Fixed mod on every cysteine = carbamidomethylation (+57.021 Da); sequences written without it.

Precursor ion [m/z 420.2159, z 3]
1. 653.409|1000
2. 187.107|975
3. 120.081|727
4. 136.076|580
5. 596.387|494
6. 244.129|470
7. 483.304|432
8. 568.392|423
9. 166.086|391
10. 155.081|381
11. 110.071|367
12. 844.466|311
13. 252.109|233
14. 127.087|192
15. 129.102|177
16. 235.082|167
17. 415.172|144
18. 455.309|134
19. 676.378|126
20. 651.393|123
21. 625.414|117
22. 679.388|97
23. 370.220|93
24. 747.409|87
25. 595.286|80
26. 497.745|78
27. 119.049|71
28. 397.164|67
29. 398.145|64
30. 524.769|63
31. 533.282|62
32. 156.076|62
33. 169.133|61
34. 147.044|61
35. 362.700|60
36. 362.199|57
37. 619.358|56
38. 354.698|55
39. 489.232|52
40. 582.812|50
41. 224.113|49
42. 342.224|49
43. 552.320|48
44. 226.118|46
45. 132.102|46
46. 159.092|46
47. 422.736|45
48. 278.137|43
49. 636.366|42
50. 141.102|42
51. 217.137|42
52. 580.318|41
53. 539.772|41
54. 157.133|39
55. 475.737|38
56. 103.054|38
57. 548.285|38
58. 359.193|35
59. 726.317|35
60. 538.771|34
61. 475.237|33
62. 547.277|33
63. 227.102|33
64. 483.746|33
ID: YNHPAGPRTVF
Posterior probability: 0.99
Modifications: none | Elemental formula: C58H83N17O15 | Error: +0.3 ppm | Matched intensity: 33% | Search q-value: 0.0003 | Source protein: Mitochondrial pyruvate carrier 2 (MPC2, O95563) | Location: 32-42 | Protein's organism: Homo sapiens | Residues whose order the peaks leave open: N2-H3, P7-T9
Fragment ions: 166.086 (y(1)), 619.358 (y(5)), 676.378 (y(6)), 747.409 (y(7)), 844.466 (y(8)), 422.736 (y(8)^2), 548.285 (y(10)^2), 415.172 (b(3)), 497.745 (b(9)^2), 547.277 (b(10)^2), 539.772 (y(10)-NH3^2), 397.164 (b(3)-H2O), 398.145 (b(3)-NH3), 489.232 (b(9)-NH3^2), 538.771 (b(10)-NH3^2), 226.118 (internal PAG), 580.318 (internal PAGPRT), 110.071 (imm H), 120.081 (imm F), 136.076 (imm Y)
Another precursor seems to contribute: RNVIIGPA (2+), giving 187.107 (y(2)), 244.129 (y(3)), 370.220 (b(3)), 483.304 (b(4)), 596.387 (b(5)), 653.409 (b(6))

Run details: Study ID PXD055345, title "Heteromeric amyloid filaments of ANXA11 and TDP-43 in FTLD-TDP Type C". Species sampled: Homo sapiens. Sample conditions: material: prefrontal cortex, sarkosyl-insoluble filament extract; clinical group: FTLD-TDP type C; extract: sarkosyl-insoluble, chymotrypsin digest; fraction: 3. Cleavage enzyme: chymotrypsin. Instrument: Q Exactive Plus (fragmentation by HCD).